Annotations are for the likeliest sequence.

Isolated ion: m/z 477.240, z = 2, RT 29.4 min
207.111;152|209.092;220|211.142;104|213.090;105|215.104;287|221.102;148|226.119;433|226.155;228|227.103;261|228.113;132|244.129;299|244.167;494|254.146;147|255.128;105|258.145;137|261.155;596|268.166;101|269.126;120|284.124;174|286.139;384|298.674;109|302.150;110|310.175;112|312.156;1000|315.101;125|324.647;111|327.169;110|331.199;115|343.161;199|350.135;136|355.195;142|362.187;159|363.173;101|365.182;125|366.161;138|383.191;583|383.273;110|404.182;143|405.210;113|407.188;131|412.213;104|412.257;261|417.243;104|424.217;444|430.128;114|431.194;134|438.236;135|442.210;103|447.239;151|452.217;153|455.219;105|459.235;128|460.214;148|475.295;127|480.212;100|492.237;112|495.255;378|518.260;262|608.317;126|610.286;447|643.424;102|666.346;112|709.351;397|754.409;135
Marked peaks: 261.155 = y(2) +NK, 424.217 = y(3) +Y, 495.255 = y(4) +A, 610.286 = y(5) +D, 709.351 = y(6) +V, 244.129 = y(2)-NH3, 407.188 = y(3)-NH3, 286.139 = internal VDA, 312.156 = internal PVD, 350.135 = internal DAY, 383.191 = internal PVDA
Candidate sequences:
1. FPVDAYNK (98%)
Calculated monoisotopic mass: 952.4654 Da | Explained intensity: 37% | Backbone bonds with an ion: 5 of 7 | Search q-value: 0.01 | Species: Arabidopsis thaliana | Observed mass: 952.465 Da | Order taken from the database: F1-P2, N7-K8

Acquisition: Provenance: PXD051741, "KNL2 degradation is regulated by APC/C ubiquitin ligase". Origin (species): Arabidopsis thaliana. Sample details: extract: IgG bead affinity purification, in-gel tryptic digest. Protein digestion was performed with trypsin. Recorded on maXis.